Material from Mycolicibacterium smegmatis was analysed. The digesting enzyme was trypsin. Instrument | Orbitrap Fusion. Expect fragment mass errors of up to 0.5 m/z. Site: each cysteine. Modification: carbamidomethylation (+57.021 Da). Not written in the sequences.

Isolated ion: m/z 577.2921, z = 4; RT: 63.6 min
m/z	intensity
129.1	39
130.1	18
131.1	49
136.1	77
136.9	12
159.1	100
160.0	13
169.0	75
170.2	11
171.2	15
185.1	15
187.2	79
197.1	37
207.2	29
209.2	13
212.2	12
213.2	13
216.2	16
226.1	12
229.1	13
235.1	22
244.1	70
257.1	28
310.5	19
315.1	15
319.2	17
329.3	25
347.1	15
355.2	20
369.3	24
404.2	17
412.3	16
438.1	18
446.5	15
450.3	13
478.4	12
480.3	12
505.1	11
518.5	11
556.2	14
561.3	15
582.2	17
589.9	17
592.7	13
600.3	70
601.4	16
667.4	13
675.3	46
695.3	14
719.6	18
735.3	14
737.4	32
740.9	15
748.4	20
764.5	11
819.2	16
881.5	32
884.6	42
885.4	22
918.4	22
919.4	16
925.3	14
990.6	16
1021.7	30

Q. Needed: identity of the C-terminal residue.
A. R = arginine.

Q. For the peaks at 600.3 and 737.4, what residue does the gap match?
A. gap=137.1; residue=histidine (H); residue mass=137.1

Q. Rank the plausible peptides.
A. DAGVPVLEGFHYHFHPVTQR (confident, 99%)

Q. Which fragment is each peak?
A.
136.1 → immonium Y
159.1 → a2
169.0 → b2-H2O
187.2 → b2
216.2 → a3
226.1 → b3-H2O
244.1 → b3
369.3 → y6++
404.2 → y3
600.3 → y5
601.4 → y5 iso1
735.3 → y11++
737.4 → y6
884.6 → y7 or y14++
1021.7 → y8

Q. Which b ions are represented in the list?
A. b2 and b3.